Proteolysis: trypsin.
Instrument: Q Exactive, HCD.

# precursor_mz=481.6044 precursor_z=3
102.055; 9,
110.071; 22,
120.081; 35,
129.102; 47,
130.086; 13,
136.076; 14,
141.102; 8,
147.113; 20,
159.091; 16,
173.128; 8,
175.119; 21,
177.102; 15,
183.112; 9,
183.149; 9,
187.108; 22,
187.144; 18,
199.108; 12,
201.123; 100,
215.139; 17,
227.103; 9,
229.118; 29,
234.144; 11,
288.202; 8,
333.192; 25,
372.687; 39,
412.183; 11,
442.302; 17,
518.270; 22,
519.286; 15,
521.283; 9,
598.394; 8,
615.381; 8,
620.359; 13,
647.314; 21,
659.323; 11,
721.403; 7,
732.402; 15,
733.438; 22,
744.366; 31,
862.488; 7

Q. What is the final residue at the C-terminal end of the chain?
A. Lysine, symbol K.

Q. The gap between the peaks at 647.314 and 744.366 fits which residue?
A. The residue matching the gap of 97.052 is proline (P), residue mass 97.053.

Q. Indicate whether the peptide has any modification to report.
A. None.

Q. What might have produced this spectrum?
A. KVTIVGTPEGQWK
How sure: 0.99

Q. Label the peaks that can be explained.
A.
mz,ion
147.113,y_1
333.192,y_2
518.270,y_4
647.314,y_5
744.366,y_6
372.687,y_6++
442.302,b_4
598.394,b_6
129.102,y_1-H2O
130.086,y_1-NH3
412.183,int(PEGQ)
102.055,immonium E
159.091,immonium W